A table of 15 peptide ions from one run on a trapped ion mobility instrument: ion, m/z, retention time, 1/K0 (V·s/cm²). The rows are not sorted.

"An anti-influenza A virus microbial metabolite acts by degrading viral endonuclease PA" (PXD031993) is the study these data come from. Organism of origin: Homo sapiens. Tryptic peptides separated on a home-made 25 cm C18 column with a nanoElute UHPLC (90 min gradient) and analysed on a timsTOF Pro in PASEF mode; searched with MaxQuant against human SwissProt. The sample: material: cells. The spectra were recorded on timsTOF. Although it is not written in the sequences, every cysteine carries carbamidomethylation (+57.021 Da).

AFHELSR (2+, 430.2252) RT 10.2 min; 1/K0 = 0.804
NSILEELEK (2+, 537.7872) RT 53.0 min; 1/K0 = 0.847
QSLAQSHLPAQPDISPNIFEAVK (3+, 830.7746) RT 66.9 min; 1/K0 = 0.986
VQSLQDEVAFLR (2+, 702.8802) RT 61.2 min; 1/K0 = 1.004
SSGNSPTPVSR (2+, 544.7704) RT 7.9 min; 1/K0 = 0.842
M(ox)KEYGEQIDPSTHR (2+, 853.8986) RT 11.0 min; 1/K0 = 1.054
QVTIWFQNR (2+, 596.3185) RT 52.3 min; 1/K0 = 0.917
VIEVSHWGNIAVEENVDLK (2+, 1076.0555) RT 59.7 min; 1/K0 = 1.245
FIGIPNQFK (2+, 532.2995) RT 54.5 min; 1/K0 = 0.875
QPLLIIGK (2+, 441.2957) RT 47.8 min; 1/K0 = 0.811
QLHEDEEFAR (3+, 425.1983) RT 14.5 min; 1/K0 = 0.776
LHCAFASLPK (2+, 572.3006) RT 30.1 min; 1/K0 = 0.927
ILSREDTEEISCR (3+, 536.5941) RT 19.5 min; 1/K0 = 0.817
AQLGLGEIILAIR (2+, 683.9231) RT 84.7 min; 1/K0 = 0.998
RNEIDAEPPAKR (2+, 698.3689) RT 8.0 min; 1/K0 = 0.976